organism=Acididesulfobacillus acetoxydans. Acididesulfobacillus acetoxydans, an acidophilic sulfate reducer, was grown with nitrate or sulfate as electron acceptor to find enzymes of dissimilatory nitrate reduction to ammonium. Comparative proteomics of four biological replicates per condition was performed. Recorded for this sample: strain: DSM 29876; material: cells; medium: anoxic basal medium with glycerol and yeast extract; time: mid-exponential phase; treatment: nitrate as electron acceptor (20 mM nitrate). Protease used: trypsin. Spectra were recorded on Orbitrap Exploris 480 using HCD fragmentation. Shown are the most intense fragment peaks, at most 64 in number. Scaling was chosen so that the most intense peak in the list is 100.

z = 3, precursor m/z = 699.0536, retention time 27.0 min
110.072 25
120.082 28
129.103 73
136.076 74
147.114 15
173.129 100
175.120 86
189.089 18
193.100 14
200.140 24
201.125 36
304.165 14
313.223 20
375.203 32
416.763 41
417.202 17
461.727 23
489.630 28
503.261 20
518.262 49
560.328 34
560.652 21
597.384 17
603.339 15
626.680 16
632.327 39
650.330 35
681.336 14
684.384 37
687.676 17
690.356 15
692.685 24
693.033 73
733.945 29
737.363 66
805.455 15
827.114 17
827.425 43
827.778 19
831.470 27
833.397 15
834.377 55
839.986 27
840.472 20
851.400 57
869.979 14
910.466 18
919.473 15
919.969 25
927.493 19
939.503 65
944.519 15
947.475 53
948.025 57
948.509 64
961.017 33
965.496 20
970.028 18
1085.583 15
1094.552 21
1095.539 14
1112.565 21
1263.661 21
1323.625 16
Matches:
1. TVSEPDRHLVEFAGLLRR (very likely, 90%)
PTMs: none
Molecular formula: C92H151N29O27
Explained intensity: 36%
Backbone bonds with an ion: 8 of 17
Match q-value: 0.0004
From protein: VWA containing CoxE protein (DEACI_0221, A0A8S0W9V6)
Protein positions: 3-20
Neutral mass: 2094.139 Da
Annotated peaks: y1 at 175.12, y7²⁺ at 416.76, y12²⁺ at 733.95, y14²⁺ at 839.99, y15³⁺ at 603.34, y16²⁺ at 948.03, b2 at 201.13, b4 at 417.20, b8²⁺ at 461.73, b9²⁺ at 518.26, b11 at 1263.66, b11²⁺ at 632.33, b17²⁺ at 961.02, y5-NH3 at 597.38, y14-NH3²⁺ at 831.47, y16-NH3²⁺ at 939.50, a2 at 173.13, imm H at 110.07, imm F at 120.08